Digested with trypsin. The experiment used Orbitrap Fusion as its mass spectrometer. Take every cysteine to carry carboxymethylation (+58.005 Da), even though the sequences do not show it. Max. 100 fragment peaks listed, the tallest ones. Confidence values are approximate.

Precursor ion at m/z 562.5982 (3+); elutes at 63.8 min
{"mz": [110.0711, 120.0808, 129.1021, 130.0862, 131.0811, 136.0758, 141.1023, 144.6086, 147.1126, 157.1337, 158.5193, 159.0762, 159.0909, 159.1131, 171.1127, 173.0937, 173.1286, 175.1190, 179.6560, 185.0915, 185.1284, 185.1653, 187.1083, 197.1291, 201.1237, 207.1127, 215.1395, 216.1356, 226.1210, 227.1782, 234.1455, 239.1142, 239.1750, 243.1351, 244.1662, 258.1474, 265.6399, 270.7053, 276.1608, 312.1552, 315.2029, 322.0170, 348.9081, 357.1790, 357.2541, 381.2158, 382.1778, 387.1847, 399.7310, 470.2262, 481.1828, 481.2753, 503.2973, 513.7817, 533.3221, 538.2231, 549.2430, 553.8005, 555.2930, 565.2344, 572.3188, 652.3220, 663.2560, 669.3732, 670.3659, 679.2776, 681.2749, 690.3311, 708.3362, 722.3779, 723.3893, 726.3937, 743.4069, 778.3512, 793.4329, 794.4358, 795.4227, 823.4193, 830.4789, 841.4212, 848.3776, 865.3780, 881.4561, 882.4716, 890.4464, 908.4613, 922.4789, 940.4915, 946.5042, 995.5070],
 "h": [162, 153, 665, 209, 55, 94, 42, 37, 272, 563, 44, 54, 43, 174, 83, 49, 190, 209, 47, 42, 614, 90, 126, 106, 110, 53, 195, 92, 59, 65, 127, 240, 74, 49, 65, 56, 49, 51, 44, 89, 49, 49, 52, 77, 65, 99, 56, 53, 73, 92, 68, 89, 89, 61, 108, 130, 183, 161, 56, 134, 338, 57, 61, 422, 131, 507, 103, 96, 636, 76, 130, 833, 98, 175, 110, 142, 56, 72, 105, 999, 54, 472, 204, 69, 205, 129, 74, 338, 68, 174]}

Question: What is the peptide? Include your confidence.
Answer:
1. THPSDLGLSVNCQEK (high, 99%)

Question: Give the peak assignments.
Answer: 110.0711 (imm. H) | 129.1021 (y1-H2O) | 130.0862 (y1-NH3) | 147.1126 (y1) | 239.1142 (b2) | 258.1474 (y2-H2O) | 276.1608 (y2) | 387.1847 (y3-NH3) | 470.2262 (PSDLG internal) | 538.2231 (b5) | 565.2344 (y4) | 679.2776 (y5) | 690.3311 (b7-H2O) | 708.3362 (b7) | 778.3512 (y6) | 865.3780 (y7) | 890.4464 (b9-H2O) | 908.4613 (b9)

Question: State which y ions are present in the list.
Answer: y1, y2, y4, y5, y6 and y7.

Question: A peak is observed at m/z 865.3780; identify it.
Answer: m/z 865.3780 is y7: the last 7 residues (SVNCQEK), charge 1+.

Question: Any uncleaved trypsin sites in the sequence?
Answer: No, none.